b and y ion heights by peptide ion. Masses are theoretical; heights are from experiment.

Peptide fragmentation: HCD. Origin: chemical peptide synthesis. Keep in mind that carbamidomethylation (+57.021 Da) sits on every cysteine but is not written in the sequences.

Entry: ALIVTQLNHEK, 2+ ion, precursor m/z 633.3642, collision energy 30
[869.45:100.0] = y7
[147.11:96.4] = y1
[968.52:74.6] = y8
[298.21:72.7] = b3
[185.13:65.5] = b2
[541.30:50.9] = y9++
[484.76:30.9] = y8++
[1081.60:29.1] = y9
[527.26:21.8] = y4
[640.34:20.0] = y5
[768.40:20.0] = y6
[435.23:14.6] = y7++
[413.21:12.7] = y3
[397.28:10.9] = b4
[597.85:9.1] = y10++
[498.33:7.3] = b5

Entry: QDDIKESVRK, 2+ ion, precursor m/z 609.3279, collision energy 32
[746.45:100.0] = y6
[618.36:96.0] = y5
[536.28:50.0] = b9++
[489.31:45.0] = y4
[359.12:40.0] = b3
[430.27:35.0] = y7++
[859.54:33.0] = y7
[974.56:32.0] = y8
[373.73:23.0] = y6++
[487.79:22.0] = y8++
[244.09:14.0] = b2
[1089.59:13.0] = y9
[147.11:7.0] = y1
[472.20:7.0] = b4

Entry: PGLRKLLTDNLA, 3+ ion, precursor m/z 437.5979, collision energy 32
[554.83:100.0] = b10++
[497.81:49.0] = b9++
[440.29:31.0] = b8++
[778.53:17.0] = b7
[389.77:16.0] = b7++
[155.08:11.0] = b2
[203.14:10.0] = y2
[994.60:10.0] = b9
[665.45:7.0] = b6
[424.27:6.0] = b4
[611.37:6.0] = b11++
[1108.65:6.0] = b10
[879.58:5.0] = b8
[268.17:4.0] = b3
[333.23:4.0] = b6++
[552.36:4.0] = b5